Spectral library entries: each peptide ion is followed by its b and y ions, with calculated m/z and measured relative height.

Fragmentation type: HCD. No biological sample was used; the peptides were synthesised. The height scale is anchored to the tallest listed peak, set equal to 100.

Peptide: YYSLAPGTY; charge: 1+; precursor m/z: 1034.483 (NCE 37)
182.0812; 73 y1
283.1288; 89 y2
327.1339; 98 b2
340.1503; 18 y3
414.1660; 65 b3
437.2031; 100 y4
508.2402; 13 y5

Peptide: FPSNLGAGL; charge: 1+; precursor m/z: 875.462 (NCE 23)
245.1284; 6 b2
317.1819; 3 y4
332.1605; 3 b3
430.2660; 12 y5
446.2034; 26 b4
544.3090; 14 y6
559.2875; 97 b5
616.3090; 34 b6
631.3409; 13 y7
687.3461; 100 b7
728.3937; 30 y8
744.3675; 39 b8

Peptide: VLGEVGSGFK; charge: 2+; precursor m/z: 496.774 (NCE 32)
147.1128; 2 y1
213.1598; 15 b2
270.1812; 3 b3
294.1812; 3 y2
351.2027; 7 y3
399.2238; 2 b4
438.2347; 6 y4
495.2562; 18 y5
594.3246; 20 y6
723.3672; 6 y7
780.3887; 100 y8
893.4727; 20 y9

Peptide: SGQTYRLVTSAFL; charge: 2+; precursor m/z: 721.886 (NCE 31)
132.1019; 9 y1
145.0608; 3 b2
273.1194; 6 b3
279.1703; 80 y2
347.1694; 2 b6^2
350.2074; 3 y3
374.1670; 5 b4
403.7114; 6 b7^2
453.2456; 15 b8^2
503.7694; 8 b9^2
538.2871; 20 y5
547.2855; 5 b10^2
582.8040; 6 b11^2
656.3383; 2 b12^2
693.3315; 10 b6
806.4155; 14 b7
905.4839; 41 b8
1006.5316; 17 b9
1069.6040; 5 y9
1093.5636; 15 b10
1164.6007; 100 b11
1170.6517; 6 y10
1311.6692; 11 b12

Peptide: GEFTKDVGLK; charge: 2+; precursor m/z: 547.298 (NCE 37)
147.1128; 95 y1
187.0713; 76 b2
260.1969; 23 y2
317.2183; 53 y3
330.2080; 6 y6^2
334.1397; 19 b3
380.7318; 20 y7^2
416.2867; 100 y4
435.1874; 13 b4
454.2660; 53 y8^2
518.7873; 5 y9^2
531.3137; 56 y5
659.4086; 56 y6
678.3093; 21 b6
760.4564; 70 y7
777.3777; 4 b7
834.3992; 11 b8
907.5247; 36 y8
947.4833; 2 b9

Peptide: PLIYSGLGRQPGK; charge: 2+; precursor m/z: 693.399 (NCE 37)
147.1128; 6 y1
204.1343; 5 y2
211.1441; 100 b2
301.1870; 13 y3
324.2282; 19 b3
429.2456; 2 y4
450.2565; 4 y9^2
487.2915; 2 b4
531.7881; 5 y10^2
574.3235; 1 b5
585.3467; 2 y5
588.3302; 2 y11^2
642.3682; 14 y6
755.4523; 6 y7
812.4737; 21 y8
899.5057; 43 y9
957.5516; 2 b9
1062.5691; 56 y10
1085.6102; 2 b10
1175.6531; 26 y11
1288.7372; 5 y12

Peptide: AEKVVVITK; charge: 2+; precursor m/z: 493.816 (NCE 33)
147.1128; 60 y1
201.0870; 32 b2
248.1605; 99 y2
329.1819; 12 b3
361.2445; 49 y3
393.7760; 55 y7^2
420.7631; 1 b8^2
428.2504; 47 b4
458.2973; 7 y8^2
460.3130; 45 y4
527.3188; 26 b5
559.3813; 92 y5
626.3872; 31 b6
658.4498; 100 y6
739.4713; 10 b7
786.5447; 55 y7
840.5189; 2 b8
915.5873; 3 y8

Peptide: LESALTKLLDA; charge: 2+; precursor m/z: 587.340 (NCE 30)
205.0819; 36 y2
243.1339; 100 b2
330.1660; 16 b3
401.2031; 9 b4
559.3450; 14 y5
660.3926; 30 y6
743.4298; 10 b7
773.4767; 21 y7
844.5139; 17 y8
856.5139; 18 b8
931.5459; 69 y9
969.5979; 9 b9
1060.5885; 13 y10

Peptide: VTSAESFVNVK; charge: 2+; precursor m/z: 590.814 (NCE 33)
147.1128; 53 y1
201.1234; 55 b2
246.1812; 20 y2
360.2242; 51 y3
459.2926; 31 y4
606.3610; 22 y5
693.3930; 63 y6
822.4356; 62 y7
893.4727; 47 y8
980.5048; 100 y9
1081.5524; 31 y10

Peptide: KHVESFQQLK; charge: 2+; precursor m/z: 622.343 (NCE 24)
147.1128; 3 y1
260.1969; 2 y2
266.1612; 8 b2
365.2296; 4 b3
388.2554; 2 y3
492.7485; 2 b8^2
494.2722; 3 b4
549.2905; 4 b9^2
558.2958; 100 y9^2
663.3824; 2 y5
750.4145; 5 y6
856.4312; 3 b7
879.4570; 13 y7
978.5255; 25 y8
984.4897; 4 b8
1097.5739; 4 b9
1115.5844; 9 y9

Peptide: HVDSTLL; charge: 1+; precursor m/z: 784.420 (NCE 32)
237.1346; 100 b2
352.1616; 48 b3
439.1936; 19 b4
540.2413; 21 b5
653.3253; 30 b6

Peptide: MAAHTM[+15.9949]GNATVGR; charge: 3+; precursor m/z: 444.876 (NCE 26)
166.1080; 1 y3^2
175.1190; 6 y1
203.0849; 12 b2
216.6319; 5 y4^2
232.1404; 22 y2
252.1505; 2 y5^2
331.2088; 52 y3
358.6464; 1 b7^2
411.1809; 5 b4
415.6678; 18 b8^2
432.2565; 72 y4
451.1864; 12 b9^2
461.7242; 1 y9^2
501.7102; 1 b10^2
503.2936; 47 y5
512.2286; 4 b5
530.2537; 20 y10^2
565.7722; 30 y11^2
601.2908; 100 y12^2
617.3365; 8 y6
659.2640; 4 b6
674.3580; 16 y7
716.2855; 6 b7
821.3934; 6 y8
830.3284; 14 b8
901.3655; 7 b9
922.4411; 13 y9

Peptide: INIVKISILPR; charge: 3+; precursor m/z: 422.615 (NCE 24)
175.1190; 2 y1
193.1315; 1 y3^2
228.1343; 30 b2
272.1717; 19 y2
341.2183; 4 b3
385.2558; 17 y3
413.7791; 23 y7^2
440.2867; 2 b4
463.3133; 23 y8^2
498.3398; 10 y4
519.8553; 36 y9^2
576.8768; 100 y10^2
585.3719; 33 y5
698.4559; 29 y6
768.4978; 2 b7
826.5509; 16 y7
881.5818; 2 b8
925.6193; 7 y8